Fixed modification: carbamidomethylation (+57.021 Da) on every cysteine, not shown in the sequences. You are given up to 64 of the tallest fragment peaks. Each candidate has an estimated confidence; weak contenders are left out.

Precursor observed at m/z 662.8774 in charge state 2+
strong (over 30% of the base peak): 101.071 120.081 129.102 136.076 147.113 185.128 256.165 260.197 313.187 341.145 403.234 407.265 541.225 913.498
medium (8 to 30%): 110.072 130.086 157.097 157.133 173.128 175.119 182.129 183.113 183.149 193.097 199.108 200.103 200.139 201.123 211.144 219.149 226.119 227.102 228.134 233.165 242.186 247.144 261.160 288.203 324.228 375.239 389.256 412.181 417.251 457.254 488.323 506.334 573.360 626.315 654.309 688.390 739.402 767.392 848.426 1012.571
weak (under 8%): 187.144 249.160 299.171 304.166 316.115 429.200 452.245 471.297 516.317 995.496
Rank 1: IAQVPQDAELLK
Probability correct: 0.99
Also possible: none found
Monoisotopic mass: 1323.7398 Da; Error: +0.3 ppm; Share of listed intensity explained: 47%; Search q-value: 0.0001; Species: Neurospora crassa
Peak assignments: Imm-Q = 101.071, y(1)-H2O = 129.102, y(1)-NH3 = 130.086, y(1) = 147.113, a(2) = 157.133, b(2) = 185.128, y(2)-H2O = 242.186, y(2) = 260.197, internal AQV = 299.171, b(3) = 313.187, internal DAE = 316.115, internal PQD = 341.145, internal PQDA = 412.181, internal DAEL = 429.200, y(8)^2 = 457.254, internal PQDAE = 541.225, y(5) = 573.360, internal PQDAEL = 654.309, y(6) = 688.390, y(8) = 913.498, y(9) = 1012.571

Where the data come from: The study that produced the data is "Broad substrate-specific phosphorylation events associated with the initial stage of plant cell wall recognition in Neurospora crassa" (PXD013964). This one is from Neurospora crassa. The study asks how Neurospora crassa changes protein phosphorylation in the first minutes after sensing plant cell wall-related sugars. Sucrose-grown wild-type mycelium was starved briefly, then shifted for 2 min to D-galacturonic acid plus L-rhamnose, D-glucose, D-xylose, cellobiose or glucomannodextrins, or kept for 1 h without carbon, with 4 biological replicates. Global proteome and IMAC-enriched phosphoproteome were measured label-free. Sample conditions: strain: FGSC 2489; genotype: wild type; medium: Vogel's salts, pre-grown on 2% sucrose; treatment: glucomannodextrins; dose: 2 mM; time: 2 minute. Digested with trypsin. The experiment used Q Exactive as its mass spectrometer.